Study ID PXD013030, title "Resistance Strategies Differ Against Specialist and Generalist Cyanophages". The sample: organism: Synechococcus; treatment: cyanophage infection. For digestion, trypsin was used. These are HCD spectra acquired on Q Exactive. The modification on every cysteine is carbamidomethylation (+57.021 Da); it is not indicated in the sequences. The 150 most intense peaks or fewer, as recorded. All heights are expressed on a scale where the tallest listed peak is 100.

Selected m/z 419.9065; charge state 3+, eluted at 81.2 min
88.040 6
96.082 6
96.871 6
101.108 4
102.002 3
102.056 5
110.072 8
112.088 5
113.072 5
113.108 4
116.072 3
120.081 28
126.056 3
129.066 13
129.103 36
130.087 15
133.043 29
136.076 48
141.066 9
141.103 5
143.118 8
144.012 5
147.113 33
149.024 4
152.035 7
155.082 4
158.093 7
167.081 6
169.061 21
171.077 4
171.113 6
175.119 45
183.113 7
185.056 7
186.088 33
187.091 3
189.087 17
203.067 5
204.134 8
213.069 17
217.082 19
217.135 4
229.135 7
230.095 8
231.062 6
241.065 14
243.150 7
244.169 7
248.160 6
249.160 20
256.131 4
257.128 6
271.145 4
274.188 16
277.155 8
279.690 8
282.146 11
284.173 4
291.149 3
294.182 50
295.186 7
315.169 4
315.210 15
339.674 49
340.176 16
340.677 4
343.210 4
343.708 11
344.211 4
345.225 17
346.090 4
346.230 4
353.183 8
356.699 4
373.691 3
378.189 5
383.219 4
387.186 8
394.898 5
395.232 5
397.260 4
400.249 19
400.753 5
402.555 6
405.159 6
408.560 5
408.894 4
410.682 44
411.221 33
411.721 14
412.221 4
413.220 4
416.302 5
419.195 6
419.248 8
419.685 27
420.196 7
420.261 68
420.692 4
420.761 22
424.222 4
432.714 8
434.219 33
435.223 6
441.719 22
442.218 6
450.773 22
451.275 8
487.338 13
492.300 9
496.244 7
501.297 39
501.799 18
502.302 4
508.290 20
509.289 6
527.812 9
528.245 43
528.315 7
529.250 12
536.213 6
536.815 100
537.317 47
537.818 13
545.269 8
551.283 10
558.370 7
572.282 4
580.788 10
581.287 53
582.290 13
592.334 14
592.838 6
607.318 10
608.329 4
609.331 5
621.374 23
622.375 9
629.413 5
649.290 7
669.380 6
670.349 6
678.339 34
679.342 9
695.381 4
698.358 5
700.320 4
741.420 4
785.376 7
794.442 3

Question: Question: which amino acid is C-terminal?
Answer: R, arginine.

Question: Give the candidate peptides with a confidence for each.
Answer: {"GQATTLGNALRR": "99%"}

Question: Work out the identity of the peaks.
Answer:
536.815,y(10)²⁺
537.317,y(10)²⁺ M+1
175.119,y(1)
501.297,y(9)²⁺
186.088,b(2)
450.773,y(8)²⁺
169.061,b(2)-NH3
400.249,y(7)²⁺
501.799,y(9)²⁺ M+1
592.334,y(11)-NH3²⁺
537.818,y(10)²⁺ M+2
343.708,y(6)²⁺
527.812,y(10)-H2O²⁺
451.275,y(8)²⁺ M+1
528.315,y(10)-H2O²⁺ M+1
158.093,a(2)
257.128,b(3)
669.380,y(6)-NH3
592.838,y(11)-NH3²⁺ M+1
400.753,y(7)²⁺ M+1
112.088,imm(R-NH3)
344.211,y(6)²⁺ M+1
502.302,y(9)²⁺ M+2
187.091,b(2) M+1

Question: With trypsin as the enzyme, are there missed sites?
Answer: 1 (after R11).

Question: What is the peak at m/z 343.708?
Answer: Peak at m/z 343.708, assigned y(6)²⁺: the last 6 residues (GNALRR), charge 2+.

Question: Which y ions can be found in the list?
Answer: y1, y6, y7, y8, y9 and y10.